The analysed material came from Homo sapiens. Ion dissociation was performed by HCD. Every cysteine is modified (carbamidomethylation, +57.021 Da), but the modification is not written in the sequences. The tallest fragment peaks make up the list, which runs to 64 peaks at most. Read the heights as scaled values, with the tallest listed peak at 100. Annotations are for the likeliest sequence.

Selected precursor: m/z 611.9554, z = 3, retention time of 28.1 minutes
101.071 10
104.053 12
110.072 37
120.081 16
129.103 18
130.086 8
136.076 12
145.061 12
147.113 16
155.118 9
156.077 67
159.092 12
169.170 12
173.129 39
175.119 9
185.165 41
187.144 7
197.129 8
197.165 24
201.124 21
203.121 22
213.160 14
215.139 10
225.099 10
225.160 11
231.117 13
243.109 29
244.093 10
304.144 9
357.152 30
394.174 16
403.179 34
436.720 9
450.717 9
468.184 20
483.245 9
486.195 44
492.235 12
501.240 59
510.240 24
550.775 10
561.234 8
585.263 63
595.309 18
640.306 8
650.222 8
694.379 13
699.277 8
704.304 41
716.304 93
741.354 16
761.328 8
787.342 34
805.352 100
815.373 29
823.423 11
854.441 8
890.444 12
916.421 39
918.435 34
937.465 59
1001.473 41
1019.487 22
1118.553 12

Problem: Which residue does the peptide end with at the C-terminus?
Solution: Histidine (H).

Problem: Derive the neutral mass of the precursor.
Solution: Applying (m/z − 1.00728) × 3 yields 1832.844 Da.

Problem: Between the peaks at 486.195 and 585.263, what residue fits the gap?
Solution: Difference 99.068, in line with valine (V) (residue mass 99.068).

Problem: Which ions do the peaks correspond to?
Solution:
b7	805.352
y6	716.304
y1	156.077
y5	585.263
b9-H2O 2+	501.240
y4	486.195
b6	704.304
b9-H2O	1001.473
y8	916.421
int. TV-CO	173.129
immonium H	110.072
b7-H2O	787.342
b7 2+	403.179
b8	918.435
y3	357.152
y7	815.373
y2	243.109
b9	1019.487
int. VM-CO	203.121
int. TV	201.124
y4-H2O	468.184
b7-H2O 2+	394.174
b7-CH4SO	741.354
int. VM	231.117
a8	890.444
b10	1118.553
immonium M	104.053
int. TI	215.139
y2-H2O	225.099
int. EN	244.093
b10-H2O 2+	550.775
b2	304.144
b8-H2O 2+	450.717
b6-CH4SO	640.306
int. TI-H2O	197.129
y6-NH3	699.277
b8-CH4SO	854.441
int. TI-CO	187.144

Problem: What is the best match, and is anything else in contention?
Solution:
* M[Oxidation]RPSTDTITVMVENSH 99%

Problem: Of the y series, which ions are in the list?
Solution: y1, y2, y3, y4, y5, y6, y7 and y8.

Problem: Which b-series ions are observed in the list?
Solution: b2, b6, b7, b8, b9 and b10.

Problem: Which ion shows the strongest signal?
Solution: m/z 805.352 represents b7, namely the first 7 residues (MRPSTDT), charge 1+.